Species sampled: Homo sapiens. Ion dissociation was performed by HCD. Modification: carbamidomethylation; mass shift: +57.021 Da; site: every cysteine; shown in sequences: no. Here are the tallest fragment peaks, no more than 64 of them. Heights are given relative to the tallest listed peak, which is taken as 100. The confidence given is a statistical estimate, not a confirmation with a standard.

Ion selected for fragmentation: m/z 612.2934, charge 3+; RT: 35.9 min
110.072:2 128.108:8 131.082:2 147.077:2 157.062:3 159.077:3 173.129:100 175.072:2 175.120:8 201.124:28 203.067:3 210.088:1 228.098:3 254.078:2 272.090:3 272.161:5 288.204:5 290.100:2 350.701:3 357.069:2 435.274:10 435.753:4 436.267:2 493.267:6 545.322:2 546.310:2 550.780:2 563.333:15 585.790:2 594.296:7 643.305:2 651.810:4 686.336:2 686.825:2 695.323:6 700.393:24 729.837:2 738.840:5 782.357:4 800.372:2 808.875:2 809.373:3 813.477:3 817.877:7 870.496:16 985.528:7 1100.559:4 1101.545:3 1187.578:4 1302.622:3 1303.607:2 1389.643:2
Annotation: 175.120 (y1) | 288.204 (y2) | 435.274 (y3) | 563.333 (y4) | 700.393 (y5) | 350.701 (y5++) | 813.477 (y6) | 870.496 (y7) | 435.753 (y7++) | 985.528 (y8) | 493.267 (y8++) | 1100.559 (y9) | 550.780 (y9++) | 1187.578 (y10) | 594.296 (y10++) | 1302.622 (y11) | 651.810 (y11++) | 1389.643 (y12) | 695.323 (y12++) | 738.840 (y13++) | 782.357 (y14++) | 817.877 (y15++) | 201.124 (b2) | 272.161 (b3) | 545.322 (y4-H2O) | 546.310 (y4-NH3) | 585.790 (y10-NH3++) | 729.837 (y13-H2O++) | 808.875 (y15-H2O++) | 173.129 (a2) | 131.082 (internal-AS-CO) | 147.077 (internal-SS-CO) | 157.062 (internal-SS-H2O) | 159.077 (internal-AS) | 175.072 (internal-SS) | 203.067 (internal-SD) | 272.090 (internal-SSD-H2O) | 290.100 (internal-SSD) | 110.072 (imm(H)) | 809.373 (y15-H2O++ isotope)
Proposed sequence: SIASSSDSDDGLHQFLR
Chance of being right: 99%
Theoretical neutral mass: 1833.8493 Da
Share of listed intensity explained: 91%
Bonds covered: 15 of 16
From protein: Popeye domain-containing protein 1 (POPDC1, Q8NE79)
Protein positions: 295-311
Precursor neutral mass: 1833.858 Da
Residues whose order the peaks leave open: S1-I2